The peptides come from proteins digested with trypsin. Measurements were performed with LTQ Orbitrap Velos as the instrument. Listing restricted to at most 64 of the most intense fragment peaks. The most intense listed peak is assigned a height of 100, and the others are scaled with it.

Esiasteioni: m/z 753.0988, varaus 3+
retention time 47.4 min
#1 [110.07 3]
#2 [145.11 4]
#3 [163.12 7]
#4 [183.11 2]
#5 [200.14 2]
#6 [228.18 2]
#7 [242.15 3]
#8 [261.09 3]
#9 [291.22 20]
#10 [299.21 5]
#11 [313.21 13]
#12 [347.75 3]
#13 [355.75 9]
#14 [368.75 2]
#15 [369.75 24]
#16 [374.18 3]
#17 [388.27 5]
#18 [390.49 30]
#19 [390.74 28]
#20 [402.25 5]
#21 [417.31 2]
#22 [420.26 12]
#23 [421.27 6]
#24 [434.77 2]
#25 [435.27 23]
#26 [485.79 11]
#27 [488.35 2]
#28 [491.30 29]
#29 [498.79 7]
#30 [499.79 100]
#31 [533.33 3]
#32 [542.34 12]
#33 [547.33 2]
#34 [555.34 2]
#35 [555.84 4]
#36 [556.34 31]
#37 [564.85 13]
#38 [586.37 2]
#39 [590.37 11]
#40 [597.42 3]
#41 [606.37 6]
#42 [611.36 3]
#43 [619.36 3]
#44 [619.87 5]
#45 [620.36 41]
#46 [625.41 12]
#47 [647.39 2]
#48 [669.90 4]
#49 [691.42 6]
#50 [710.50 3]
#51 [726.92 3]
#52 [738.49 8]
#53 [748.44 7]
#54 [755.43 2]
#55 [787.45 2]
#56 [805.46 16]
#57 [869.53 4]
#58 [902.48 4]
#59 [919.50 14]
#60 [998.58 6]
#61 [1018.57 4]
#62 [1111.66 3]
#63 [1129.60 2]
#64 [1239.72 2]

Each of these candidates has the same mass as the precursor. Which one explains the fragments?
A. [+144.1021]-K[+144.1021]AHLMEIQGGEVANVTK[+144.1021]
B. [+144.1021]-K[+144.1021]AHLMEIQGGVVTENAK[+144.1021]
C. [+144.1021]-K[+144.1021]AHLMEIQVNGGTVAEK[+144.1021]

C ([+144.1021]-K[+144.1021]AHLMEIQVNGGTVAEK[+144.1021]). Looking at matched b and y ions, we get 16 for A, 18 for B and 26 for C.

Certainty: 99%
Fragment ions: 499.79 is b6^2+, 620.36 is b8^2+, 556.34 is b7^2+, 491.30 is y3, 369.75 is b4^2+, 435.27 is b5^2+, 291.22 is y1, 805.46 is y7, 919.50 is y8, 313.21 is b3^2+, 420.26 is y2, 625.41 is b3, 590.37 is y4, 738.49 is b4, 748.44 is y6, 998.58 is b6, 691.42 is y5, 402.25 is y2-H2O, 669.90 is b9^2+, 869.53 is b5, 1018.57 is y9, 145.11 is cleaved tag, 902.48 is y8-NH3, 242.15 is int IQ, 611.36 is b8-H2O^2+, 1111.66 is b7, 597.42 is a3, 261.09 is int ME, 374.18 is int LME, 726.92 is b10^2+, 710.50 is a4, 110.07 is Imm-H, 787.45 is y7-H2O, 417.31 is b1, 1239.72 is b8, 755.43 is b11^2+, 488.35 is b2, 1129.60 is y10-NH3, 547.33 is b7-H2O^2+